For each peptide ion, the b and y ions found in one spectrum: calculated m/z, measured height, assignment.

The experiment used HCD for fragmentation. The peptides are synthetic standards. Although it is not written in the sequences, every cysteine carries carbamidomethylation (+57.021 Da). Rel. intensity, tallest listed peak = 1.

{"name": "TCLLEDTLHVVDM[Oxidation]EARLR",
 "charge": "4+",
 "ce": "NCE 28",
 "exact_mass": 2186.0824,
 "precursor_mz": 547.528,
 "peaks": [
  {"Mz": 175.1190, "i": 0.14, "ion": "y(1)"},
  {"Mz": 258.1743, "i": 0.06, "ion": "y(4)^2"},
  {"Mz": 262.0856, "i": 0.45, "ion": "b(2)"},
  {"Mz": 375.1697, "i": 0.12, "ion": "b(3)"},
  {"Mz": 396.2133, "i": 0.09, "ion": "y(6)^2"},
  {"Mz": 414.5522, "i": 0.09, "ion": "y(10)^3"},
  {"Mz": 485.9294, "i": 0.08, "ion": "y(12)^3"},
  {"Mz": 503.2609, "i": 0.07, "ion": "y(8)^2"},
  {"Mz": 524.2717, "i": 0.11, "ion": "y(13)^3"},
  {"Mz": 552.7952, "i": 0.12, "ion": "y(9)^2"},
  {"Mz": 567.2859, "i": 0.37, "ion": "y(14)^3"},
  {"Mz": 604.9806, "i": 0.90, "ion": "y(15)^3"},
  {"Mz": 621.3246, "i": 0.29, "ion": "y(10)^2"},
  {"Mz": 642.6753, "i": 1.00, "ion": "y(16)^3"},
  {"Mz": 677.8666, "i": 0.07, "ion": "y(11)^2"},
  {"Mz": 696.0189, "i": 0.17, "ion": "y(17)^3"},
  {"Mz": 785.9039, "i": 0.27, "ion": "y(13)^2"},
  {"Mz": 850.4252, "i": 0.67, "ion": "y(14)^2"},
  {"Mz": 906.9673, "i": 0.14, "ion": "y(15)^2"}
]}

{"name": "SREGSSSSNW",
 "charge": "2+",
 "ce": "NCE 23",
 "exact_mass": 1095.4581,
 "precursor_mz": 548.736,
 "peaks": [
  {"Mz": 205.0972, "i": 0.57, "ion": "y(1)"},
  {"Mz": 244.1404, "i": 0.04, "ion": "b(2)"},
  {"Mz": 319.1401, "i": 0.25, "ion": "y(2)"},
  {"Mz": 346.1539, "i": 0.01, "ion": "b(7)^2"},
  {"Mz": 373.1830, "i": 0.02, "ion": "b(3)"},
  {"Mz": 389.6699, "i": 0.01, "ion": "b(8)^2"},
  {"Mz": 406.1721, "i": 0.06, "ion": "y(3)"},
  {"Mz": 430.2045, "i": 0.02, "ion": "b(4)"},
  {"Mz": 446.6914, "i": 0.06, "ion": "b(9)^2"},
  {"Mz": 493.2041, "i": 0.03, "ion": "y(4)"},
  {"Mz": 517.2365, "i": 0.10, "ion": "b(5)"},
  {"Mz": 580.2361, "i": 0.03, "ion": "y(5)"},
  {"Mz": 604.2686, "i": 0.14, "ion": "b(6)"},
  {"Mz": 667.2682, "i": 0.01, "ion": "y(6)"},
  {"Mz": 691.3005, "i": 0.23, "ion": "b(7)"},
  {"Mz": 724.2897, "i": 0.01, "ion": "y(7)"},
  {"Mz": 778.3326, "i": 0.36, "ion": "b(8)"},
  {"Mz": 853.3323, "i": 0.02, "ion": "y(8)"},
  {"Mz": 892.3755, "i": 1.00, "ion": "b(9)"}
]}

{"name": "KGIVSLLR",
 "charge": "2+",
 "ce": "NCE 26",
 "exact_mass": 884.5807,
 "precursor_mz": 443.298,
 "peaks": [
  {"Mz": 175.1190, "i": 0.08, "ion": "y(1)"},
  {"Mz": 186.1237, "i": 0.05, "ion": "b(2)"},
  {"Mz": 288.2030, "i": 0.02, "ion": "y(2)"},
  {"Mz": 299.2078, "i": 0.08, "ion": "b(3)"},
  {"Mz": 398.2762, "i": 0.06, "ion": "b(4)"},
  {"Mz": 401.2871, "i": 0.04, "ion": "y(3)"},
  {"Mz": 485.3082, "i": 0.01, "ion": "b(5)"},
  {"Mz": 488.3191, "i": 0.27, "ion": "y(4)"},
  {"Mz": 587.3875, "i": 0.40, "ion": "y(5)"},
  {"Mz": 598.3923, "i": 0.02, "ion": "b(6)"},
  {"Mz": 700.4716, "i": 0.19, "ion": "y(6)"},
  {"Mz": 711.4763, "i": 0.02, "ion": "b(7)"},
  {"Mz": 757.4930, "i": 1.00, "ion": "y(7)"}
]}

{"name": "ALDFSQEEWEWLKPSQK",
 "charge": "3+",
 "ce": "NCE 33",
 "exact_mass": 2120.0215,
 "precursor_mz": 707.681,
 "peaks": [
  {"Mz": 147.1128, "i": 0.27, "ion": "y(1)"},
  {"Mz": 185.1284, "i": 0.58, "ion": "b(2)"},
  {"Mz": 275.1714, "i": 0.05, "ion": "y(2)"},
  {"Mz": 294.1792, "i": 0.13, "ion": "y(5)^2"},
  {"Mz": 300.1554, "i": 0.46, "ion": "b(3)"},
  {"Mz": 362.2034, "i": 0.07, "ion": "y(3)"},
  {"Mz": 443.7609, "i": 0.03, "ion": "y(7)^2"},
  {"Mz": 459.2562, "i": 1.00, "ion": "y(4)"},
  {"Mz": 508.2822, "i": 0.03, "ion": "y(8)^2"},
  {"Mz": 587.3511, "i": 0.33, "ion": "y(5)"},
  {"Mz": 601.3218, "i": 0.08, "ion": "y(9)^2"},
  {"Mz": 665.8431, "i": 0.04, "ion": "y(10)^2"},
  {"Mz": 700.4352, "i": 0.16, "ion": "y(6)"},
  {"Mz": 730.3644, "i": 0.10, "ion": "y(11)^2"},
  {"Mz": 794.3937, "i": 0.09, "ion": "y(12)^2"},
  {"Mz": 837.9097, "i": 0.19, "ion": "y(13)^2"},
  {"Mz": 886.5145, "i": 0.21, "ion": "y(7)"},
  {"Mz": 911.4440, "i": 0.11, "ion": "y(14)^2"},
  {"Mz": 968.9574, "i": 0.16, "ion": "y(15)^2"},
  {"Mz": 1015.5571, "i": 0.16, "ion": "y(8)"},
  {"Mz": 1201.6365, "i": 0.15, "ion": "y(9)"},
  {"Mz": 1330.6790, "i": 0.06, "ion": "y(10)"},
  {"Mz": 1459.7216, "i": 0.05, "ion": "y(11)"}
]}

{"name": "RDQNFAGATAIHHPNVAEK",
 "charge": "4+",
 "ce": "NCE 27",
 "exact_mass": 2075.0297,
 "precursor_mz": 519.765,
 "peaks": [
  {"Mz": 147.1128, "i": 0.03, "ion": "y(1)"},
  {"Mz": 257.6221, "i": 0.03, "ion": "b(4)^2"},
  {"Mz": 272.1353, "i": 0.02, "ion": "b(2)"},
  {"Mz": 276.1554, "i": 0.02, "ion": "y(2)"},
  {"Mz": 329.1819, "i": 0.03, "ion": "y(6)^2"},
  {"Mz": 331.1562, "i": 0.12, "ion": "b(5)^2"},
  {"Mz": 347.1925, "i": 0.03, "ion": "y(3)"},
  {"Mz": 366.6748, "i": 0.04, "ion": "b(6)^2"},
  {"Mz": 395.1855, "i": 0.02, "ion": "b(7)^2"},
  {"Mz": 400.1939, "i": 0.06, "ion": "b(3)"},
  {"Mz": 406.2193, "i": 0.04, "ion": "y(11)^3"},
  {"Mz": 429.8983, "i": 0.01, "ion": "y(12)^3"},
  {"Mz": 448.9055, "i": 0.06, "ion": "y(13)^3"},
  {"Mz": 466.2408, "i": 0.05, "ion": "y(8)^2"},
  {"Mz": 472.5845, "i": 0.02, "ion": "y(14)^3"},
  {"Mz": 506.2516, "i": 0.02, "ion": "b(14)^3"},
  {"Mz": 514.2368, "i": 0.70, "ion": "b(4)"},
  {"Mz": 521.6073, "i": 0.02, "ion": "y(15)^3"},
  {"Mz": 522.7829, "i": 0.03, "ion": "y(9)^2"},
  {"Mz": 558.3015, "i": 0.09, "ion": "y(10)^2"},
  {"Mz": 560.3038, "i": 0.02, "ion": "y(5)"},
  {"Mz": 608.8253, "i": 0.19, "ion": "y(11)^2"},
  {"Mz": 641.8180, "i": 0.01, "ion": "b(12)^2"},
  {"Mz": 644.3439, "i": 0.07, "ion": "y(12)^2"},
  {"Mz": 657.3566, "i": 0.14, "ion": "y(6)"},
  {"Mz": 661.3052, "i": 0.32, "ion": "b(5)"},
  {"Mz": 672.8546, "i": 1.00, "ion": "y(13)^2"},
  {"Mz": 708.3731, "i": 0.43, "ion": "y(14)^2"},
  {"Mz": 710.3475, "i": 0.01, "ion": "b(13)^2"},
  {"Mz": 732.3423, "i": 0.06, "ion": "b(6)"},
  {"Mz": 781.9073, "i": 0.02, "ion": "y(15)^2"},
  {"Mz": 789.3638, "i": 0.07, "ion": "b(7)"},
  {"Mz": 794.4155, "i": 0.08, "ion": "y(7)"},
  {"Mz": 860.4009, "i": 0.02, "ion": "b(8)"},
  {"Mz": 931.4744, "i": 0.07, "ion": "y(8)"},
  {"Mz": 1044.5585, "i": 0.02, "ion": "y(9)"},
  {"Mz": 1115.5956, "i": 0.01, "ion": "y(10)"}
]}

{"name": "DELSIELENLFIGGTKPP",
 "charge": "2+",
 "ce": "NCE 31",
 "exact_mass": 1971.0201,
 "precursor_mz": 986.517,
 "peaks": [
  {"Mz": 116.0706, "i": 0.07, "ion": "y(1)"},
  {"Mz": 213.1234, "i": 1.00, "ion": "y(2)"},
  {"Mz": 245.0768, "i": 0.40, "ion": "b(2)"},
  {"Mz": 341.2183, "i": 0.09, "ion": "y(3)"},
  {"Mz": 358.1609, "i": 0.15, "ion": "b(3)"},
  {"Mz": 442.2660, "i": 0.02, "ion": "y(4)"},
  {"Mz": 445.1929, "i": 0.14, "ion": "b(4)"},
  {"Mz": 499.2875, "i": 0.03, "ion": "y(5)"},
  {"Mz": 556.3090, "i": 0.12, "ion": "y(6)"},
  {"Mz": 558.2770, "i": 0.02, "ion": "b(5)"},
  {"Mz": 669.3930, "i": 0.04, "ion": "y(7)"},
  {"Mz": 687.3196, "i": 0.07, "ion": "b(6)"},
  {"Mz": 800.4036, "i": 0.03, "ion": "b(7)"},
  {"Mz": 816.4614, "i": 0.06, "ion": "y(8)"},
  {"Mz": 929.4462, "i": 0.02, "ion": "b(8)"},
  {"Mz": 1043.5884, "i": 0.04, "ion": "y(10)"},
  {"Mz": 1156.5732, "i": 0.08, "ion": "b(10)"},
  {"Mz": 1172.6310, "i": 0.06, "ion": "y(11)"},
  {"Mz": 1285.7151, "i": 0.06, "ion": "y(12)"},
  {"Mz": 1303.6416, "i": 0.01, "ion": "b(11)"},
  {"Mz": 1414.7577, "i": 0.08, "ion": "y(13)"},
  {"Mz": 1416.7257, "i": 0.01, "ion": "b(12)"},
  {"Mz": 1527.8417, "i": 0.02, "ion": "y(14)"},
  {"Mz": 1614.8738, "i": 0.02, "ion": "y(15)"},
  {"Mz": 1631.8163, "i": 0.01, "ion": "b(15)"}
]}

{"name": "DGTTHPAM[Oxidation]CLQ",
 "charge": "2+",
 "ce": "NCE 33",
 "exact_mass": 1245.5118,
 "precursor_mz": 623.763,
 "peaks": [
  {"Mz": 147.0764, "i": 1.00, "ion": "y(1)"},
  {"Mz": 173.0557, "i": 0.05, "ion": "b(2)"},
  {"Mz": 260.1605, "i": 0.18, "ion": "y(2)"},
  {"Mz": 274.1034, "i": 0.02, "ion": "b(3)"},
  {"Mz": 375.1510, "i": 0.01, "ion": "b(4)"},
  {"Mz": 414.1713, "i": 0.18, "ion": "b(8)^2"},
  {"Mz": 420.1911, "i": 0.04, "ion": "y(3)"},
  {"Mz": 494.1866, "i": 0.17, "ion": "b(9)^2"},
  {"Mz": 512.2100, "i": 0.28, "ion": "b(5)"},
  {"Mz": 567.2265, "i": 0.01, "ion": "y(4)"},
  {"Mz": 609.2627, "i": 0.03, "ion": "b(6)"},
  {"Mz": 680.2998, "i": 0.13, "ion": "b(7)"},
  {"Mz": 735.3164, "i": 0.06, "ion": "y(6)"},
  {"Mz": 827.3352, "i": 0.35, "ion": "b(8)"},
  {"Mz": 973.4230, "i": 0.01, "ion": "y(8)"},
  {"Mz": 987.3659, "i": 0.36, "ion": "b(9)"},
  {"Mz": 1100.4500, "i": 0.10, "ion": "b(10)"}
]}